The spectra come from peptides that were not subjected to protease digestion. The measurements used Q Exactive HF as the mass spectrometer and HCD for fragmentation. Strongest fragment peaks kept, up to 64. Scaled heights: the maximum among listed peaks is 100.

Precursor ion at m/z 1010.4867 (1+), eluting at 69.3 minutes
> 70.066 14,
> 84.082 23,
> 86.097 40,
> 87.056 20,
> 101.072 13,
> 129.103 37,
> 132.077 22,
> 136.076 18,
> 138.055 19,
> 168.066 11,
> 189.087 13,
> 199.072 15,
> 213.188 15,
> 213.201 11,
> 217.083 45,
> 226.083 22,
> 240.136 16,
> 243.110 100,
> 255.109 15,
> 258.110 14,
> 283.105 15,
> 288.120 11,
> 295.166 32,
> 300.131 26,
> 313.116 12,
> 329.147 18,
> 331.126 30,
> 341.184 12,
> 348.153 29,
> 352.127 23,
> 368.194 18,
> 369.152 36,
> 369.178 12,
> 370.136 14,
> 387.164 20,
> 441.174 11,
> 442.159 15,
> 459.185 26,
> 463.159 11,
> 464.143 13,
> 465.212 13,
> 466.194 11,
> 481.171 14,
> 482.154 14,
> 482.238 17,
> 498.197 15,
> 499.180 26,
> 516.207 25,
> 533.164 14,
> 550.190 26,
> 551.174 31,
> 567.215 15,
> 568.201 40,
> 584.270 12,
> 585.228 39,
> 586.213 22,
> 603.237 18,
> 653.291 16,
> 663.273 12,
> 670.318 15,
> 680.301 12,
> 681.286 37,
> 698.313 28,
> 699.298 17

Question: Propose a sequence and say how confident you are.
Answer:
1) SENQGSIYL - confident, 99%

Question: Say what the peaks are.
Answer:
Imm-L/I: 86.097
Imm-N: 87.056
Imm-Q: 101.072
Imm-Y: 136.076
a2: 189.087
b2: 217.083
y2: 295.166
int NQG: 300.131
b3: 331.126
int NQGS: 387.164
b4-H2O: 441.174
b4-NH3: 442.159
b4: 459.185
b5-H2O: 498.197
b5-NH3: 499.180
b5: 516.207
b6-H2O: 585.228
b6-NH3: 586.213
b6: 603.237
b7-H2O: 698.313
b7-NH3: 699.298

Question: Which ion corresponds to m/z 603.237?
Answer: Peak at m/z 603.237, assigned b6: the first 6 residues (SENQGS), charge 1+.